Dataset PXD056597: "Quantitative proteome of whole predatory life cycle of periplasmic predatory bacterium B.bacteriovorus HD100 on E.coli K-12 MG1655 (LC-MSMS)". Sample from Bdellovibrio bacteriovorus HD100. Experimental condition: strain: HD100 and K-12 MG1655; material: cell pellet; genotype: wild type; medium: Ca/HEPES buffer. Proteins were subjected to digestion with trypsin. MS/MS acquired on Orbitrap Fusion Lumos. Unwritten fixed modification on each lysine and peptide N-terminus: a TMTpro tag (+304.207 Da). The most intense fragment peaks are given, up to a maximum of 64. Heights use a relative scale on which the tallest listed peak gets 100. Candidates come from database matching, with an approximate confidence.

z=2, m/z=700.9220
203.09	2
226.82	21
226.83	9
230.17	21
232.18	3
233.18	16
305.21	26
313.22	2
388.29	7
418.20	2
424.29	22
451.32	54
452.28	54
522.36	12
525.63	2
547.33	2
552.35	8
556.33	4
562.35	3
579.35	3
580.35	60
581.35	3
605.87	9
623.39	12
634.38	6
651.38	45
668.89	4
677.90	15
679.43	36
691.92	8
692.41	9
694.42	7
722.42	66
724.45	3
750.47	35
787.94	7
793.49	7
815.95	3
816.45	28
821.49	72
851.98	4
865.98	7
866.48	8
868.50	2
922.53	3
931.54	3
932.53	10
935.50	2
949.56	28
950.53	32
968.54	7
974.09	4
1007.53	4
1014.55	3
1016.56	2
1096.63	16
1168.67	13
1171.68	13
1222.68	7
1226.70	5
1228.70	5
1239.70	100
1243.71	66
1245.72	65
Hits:
  FQAAVEK (very high)
Mods: only the fixed ones | Calculated mass: 1399.8320 Da | Intensity explained: 46% | Bonds covered: 5 of 6 | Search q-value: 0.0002 | From protein: AtoB protein (atoB, Q6MQQ6) | Location: 187-193 | Order taken from the database: Q2-A3
Ions assigned:
203.09	2 unknown
226.82	21 unknown
226.83	9 unknown
230.17	21 unknown
232.18	3 unknown
233.18	16 unknown
305.21	26 intact tag
313.22	2 unknown
388.29	7 unknown
418.20	2 unknown
424.29	22 a1+
451.32	54 y1+
452.28	54 b1+
522.36	12 unknown
525.63	2 unknown
547.33	2 unknown
552.35	8 a2+
556.33	4 unknown
562.35	3 y2-H2O+
579.35	3 unknown
580.35	60 unknown
581.35	3 unknown
605.87	9 unknown
623.39	12 unknown
634.38	6 unknown
651.38	45 b3+
668.89	4 unknown
677.90	15 unknown
679.43	36 y3+
691.92	8 prec-H2O++
692.41	9 prec-NH3++
694.42	7 a4+
722.42	66 b4+
724.45	3 unknown
750.47	35 y4+
787.94	7 unknown
793.49	7 a5+
815.95	3 unknown
816.45	28 unknown
821.49	72 b5+
851.98	4 unknown
865.98	7 unknown
866.48	8 unknown
868.50	2 unknown
922.53	3 a6+
931.54	3 unknown
932.53	10 unknown
935.50	2 unknown
949.56	28 y6+
950.53	32 b6+
968.54	7 unknown
974.09	4 unknown
1007.53	4 unknown
1014.55	3 unknown
1016.56	2 unknown
1096.63	16 unknown
1168.67	13 unknown
1171.68	13 unknown
1222.68	7 unknown
1226.70	5 unknown
1228.70	5 unknown
1239.70	100 unknown
1243.71	66 unknown
1245.72	65 unknown